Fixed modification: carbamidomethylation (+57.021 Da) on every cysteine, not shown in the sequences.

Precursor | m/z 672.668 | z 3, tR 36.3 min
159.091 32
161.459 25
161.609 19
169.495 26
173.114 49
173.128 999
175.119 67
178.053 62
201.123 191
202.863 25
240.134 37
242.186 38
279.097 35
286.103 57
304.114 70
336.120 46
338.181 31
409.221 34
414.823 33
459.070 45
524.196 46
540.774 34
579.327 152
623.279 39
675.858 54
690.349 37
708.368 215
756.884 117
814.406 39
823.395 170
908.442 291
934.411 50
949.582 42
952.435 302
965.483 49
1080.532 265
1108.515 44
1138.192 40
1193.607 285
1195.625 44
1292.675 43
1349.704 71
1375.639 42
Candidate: SISTDYGVLKEDEGIAYR [99%]
PTMs: none; Elemental formula: C88H138N22O32; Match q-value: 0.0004; Observed mass: 2014.982 Da
Identified fragments: a2 (173.128); y1 (175.119); b2 (201.123); int. LK (242.186); int. DY (279.097); int. STD-H2O (286.103); int. STD (304.114); int. DYG (336.120); y2 (338.181); y3 (409.221); y9++ (540.774); y5 (579.327); y6-H2O (690.349); y6 (708.368); y13++ (756.884); y14++ (814.406); b8 (823.395); y16++ (908.442); y8-H2O (934.411); y8 (952.435); y9 (1080.532); b11 (1193.607); y11 (1292.675); y12 (1349.704)

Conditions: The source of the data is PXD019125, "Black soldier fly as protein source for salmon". The sample comes from Salmo salar. The study tested how diets with graded levels of black soldier fly larvae meal or paste, replacing part of the protein of a fishmeal and plant protein control diet, affect gut health, immune response and the skin mucus proteome of pre-smolt Atlantic salmon. Seven diets (two controls, three larvae meal levels, two larvae paste levels) were fed to triplicate tanks for seven weeks, and skin mucus from three fish per diet was analysed by label-free proteomics. Sample details: material: skin mucus; time: 7 weeks of feeding. Peptides were generated by digestion with trypsin. Measured on Q Exactive (HCD).